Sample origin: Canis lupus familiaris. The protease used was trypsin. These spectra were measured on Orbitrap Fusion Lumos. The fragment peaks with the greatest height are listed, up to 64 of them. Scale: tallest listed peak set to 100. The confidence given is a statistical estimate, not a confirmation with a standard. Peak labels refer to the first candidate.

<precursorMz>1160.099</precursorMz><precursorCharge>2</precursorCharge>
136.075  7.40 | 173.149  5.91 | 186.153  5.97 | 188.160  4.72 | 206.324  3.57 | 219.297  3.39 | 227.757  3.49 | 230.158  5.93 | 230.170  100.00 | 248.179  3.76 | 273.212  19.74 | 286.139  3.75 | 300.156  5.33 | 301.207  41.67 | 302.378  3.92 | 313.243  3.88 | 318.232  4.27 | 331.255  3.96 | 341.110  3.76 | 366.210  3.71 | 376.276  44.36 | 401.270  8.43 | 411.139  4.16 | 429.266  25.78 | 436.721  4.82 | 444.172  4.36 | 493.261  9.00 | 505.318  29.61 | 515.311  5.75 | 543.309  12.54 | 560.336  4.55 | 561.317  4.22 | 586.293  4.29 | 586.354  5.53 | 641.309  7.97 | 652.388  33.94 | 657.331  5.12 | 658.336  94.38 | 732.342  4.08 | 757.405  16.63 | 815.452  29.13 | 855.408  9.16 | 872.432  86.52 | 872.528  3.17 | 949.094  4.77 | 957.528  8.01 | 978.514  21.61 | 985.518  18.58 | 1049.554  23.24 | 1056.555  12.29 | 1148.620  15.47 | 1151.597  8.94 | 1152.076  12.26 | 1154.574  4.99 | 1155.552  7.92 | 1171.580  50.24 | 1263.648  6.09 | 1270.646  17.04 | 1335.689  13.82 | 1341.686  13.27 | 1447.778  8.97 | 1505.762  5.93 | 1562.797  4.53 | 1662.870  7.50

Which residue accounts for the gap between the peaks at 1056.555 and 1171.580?
Measured gap 115.025 versus residue mass 115.027: a match to aspartate (D).

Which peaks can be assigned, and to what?
y1 +K(tmt) = 376.276 | y2 +E = 505.318 | y3 +F = 652.388 | y4 +Y = 815.452 | y5 +Y = 978.514 | y6 +A = 1049.554 | y7 +V = 1148.620 | y8 +D = 1263.648 | y10 +IA = 1447.778 | y11 +D = 1562.797 | b1 +(tmt)-A = 301.207 | b2 +Q = 429.266 | b3 +N = 543.309 | b4 +D = 658.336 | b5 +V = 757.405 | b6 +D = 872.432 | b7 +I = 985.518 | b8 +A = 1056.555 | b9 +D = 1171.580 | b10 +V = 1270.646 | b11 +A = 1341.686 | b4-NH3 = 641.309 | b6-NH3 = 855.408 | a1 = 273.212 | a2 = 401.270 | a3 = 515.311 | precursor-NH3(2+) = 1151.597 | int(ADV) = 286.139 | int(DIA) = 300.156 | int(NDVD) = 444.172 | Imm-Y = 136.075 | tag ion = 230.170

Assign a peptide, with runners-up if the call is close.
(tmt)-AQNDVDIADVAYYFEK(tmt) (prob. 99%)

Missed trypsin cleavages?
Missed sites: 0.